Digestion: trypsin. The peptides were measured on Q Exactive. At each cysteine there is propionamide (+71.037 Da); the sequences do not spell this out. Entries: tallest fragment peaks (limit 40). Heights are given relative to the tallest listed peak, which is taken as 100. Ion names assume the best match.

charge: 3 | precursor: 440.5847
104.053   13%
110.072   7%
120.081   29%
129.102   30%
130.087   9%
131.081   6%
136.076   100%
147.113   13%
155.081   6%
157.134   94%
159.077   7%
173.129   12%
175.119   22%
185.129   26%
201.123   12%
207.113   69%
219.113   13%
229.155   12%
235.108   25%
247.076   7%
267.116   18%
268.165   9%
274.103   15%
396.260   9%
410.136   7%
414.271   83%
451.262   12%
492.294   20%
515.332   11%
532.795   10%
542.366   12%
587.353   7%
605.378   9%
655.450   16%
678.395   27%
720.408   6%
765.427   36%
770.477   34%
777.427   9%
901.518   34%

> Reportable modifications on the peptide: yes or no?
No modification to report.

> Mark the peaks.
y(1) 147.113
y(4) 414.271
y(5) 542.366
y(6) 655.450
y(7) 770.477
y(8) 901.518
y(8)(2+) 451.262
y(9)(2+) 532.795
b(2) 185.129
y(1)-H2O 129.102
y(1)-NH3 130.087
y(4)-H2O 396.260
a(2) 157.134
internal-PG 155.081
internal-AY-CO 207.113
internal-AY 235.108
internal-MD 247.076
internal-PGI 268.165
internal-YMD 410.136
immonium M 104.053
immonium Y 136.076

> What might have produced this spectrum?
#1 ALAYMDLKPGIK (99%)
Apparently also in the isolation window: TGDIGLFR (2+), giving b(2) 159.077, y(1) 175.119, b(3) 274.103, y(4) 492.294, y(5) 605.378, y(6) 720.408, y(7) 777.427